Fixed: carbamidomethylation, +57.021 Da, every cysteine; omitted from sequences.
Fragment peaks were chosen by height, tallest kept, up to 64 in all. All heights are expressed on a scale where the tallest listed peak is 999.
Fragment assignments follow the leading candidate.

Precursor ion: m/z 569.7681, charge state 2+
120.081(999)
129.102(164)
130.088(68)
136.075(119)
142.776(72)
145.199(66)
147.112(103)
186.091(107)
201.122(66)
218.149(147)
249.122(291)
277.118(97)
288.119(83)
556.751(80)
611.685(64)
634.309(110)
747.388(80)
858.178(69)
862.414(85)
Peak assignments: imm. F (120.081), y1-H2O (129.102), y1-NH3 (130.088), y1 (147.112), y2-NH3 (201.122), y2 (218.149), a2 (249.122), b2 (277.118), SEA internal (288.119), y6 (634.309), y7 (747.388), y8 (862.414)
Best hit: FEDISEAEAK (prob. 99%)
Mods: none
Monoisotopic mass: 1137.5190 Da
Share of listed intensity explained: 80%
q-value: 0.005
Protein: NmrA-like domain-containing protein (KXV57_008652, A0A8H4IEG9)
Location: 248-257
Measured neutral mass: 1137.522 Da
Order not shown by the fragments: F1-E2, S5-E8

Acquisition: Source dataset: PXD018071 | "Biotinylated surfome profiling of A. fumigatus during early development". Biological source: Aspergillus fumigatus CEA10. Experimental condition: strain: CEA10; extract: SDS buffer extract. Protease for the digest: trypsin. Which instrument? Q Exactive HF.